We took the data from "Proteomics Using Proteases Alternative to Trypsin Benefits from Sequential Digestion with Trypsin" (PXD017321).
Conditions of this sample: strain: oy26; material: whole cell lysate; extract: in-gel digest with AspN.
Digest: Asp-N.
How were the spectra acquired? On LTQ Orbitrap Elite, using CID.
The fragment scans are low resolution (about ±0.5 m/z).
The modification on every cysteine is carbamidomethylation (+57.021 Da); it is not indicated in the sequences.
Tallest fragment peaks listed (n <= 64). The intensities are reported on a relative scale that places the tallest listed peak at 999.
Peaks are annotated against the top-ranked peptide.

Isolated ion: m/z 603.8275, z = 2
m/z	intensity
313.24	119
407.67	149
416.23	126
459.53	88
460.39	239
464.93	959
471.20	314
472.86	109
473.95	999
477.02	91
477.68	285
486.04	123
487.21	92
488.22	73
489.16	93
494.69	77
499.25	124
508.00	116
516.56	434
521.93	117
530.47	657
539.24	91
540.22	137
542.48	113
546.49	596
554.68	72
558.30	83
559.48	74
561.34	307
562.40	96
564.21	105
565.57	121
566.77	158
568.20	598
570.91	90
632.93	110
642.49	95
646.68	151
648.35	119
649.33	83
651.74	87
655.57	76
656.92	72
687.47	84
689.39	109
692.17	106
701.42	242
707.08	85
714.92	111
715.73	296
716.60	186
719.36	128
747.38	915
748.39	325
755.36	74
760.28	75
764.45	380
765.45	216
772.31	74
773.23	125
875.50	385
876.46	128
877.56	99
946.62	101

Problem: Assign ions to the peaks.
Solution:
m/z 460.39: y4
m/z 546.49: y10++
m/z 561.34: b5
m/z 648.35: b6 +S
m/z 747.38: b7 +V
m/z 875.50: b8 +K
m/z 946.62: b9 +A
m/z 473.95: b9++
m/z 530.47: b10++ +L
m/z 562.40: b5 isotope
m/z 748.39: b7 isotope
m/z 876.46: b8 isotope

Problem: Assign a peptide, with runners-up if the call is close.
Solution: DRAAFSVKALE
ID confidence: 99%

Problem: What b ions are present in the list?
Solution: b5, b6, b7, b8, b9 and b10.

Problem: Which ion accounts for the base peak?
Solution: The ion observed at m/z 473.95 is b9++. It represents the first 9 residues (DRAAFSVKA), charge 2+.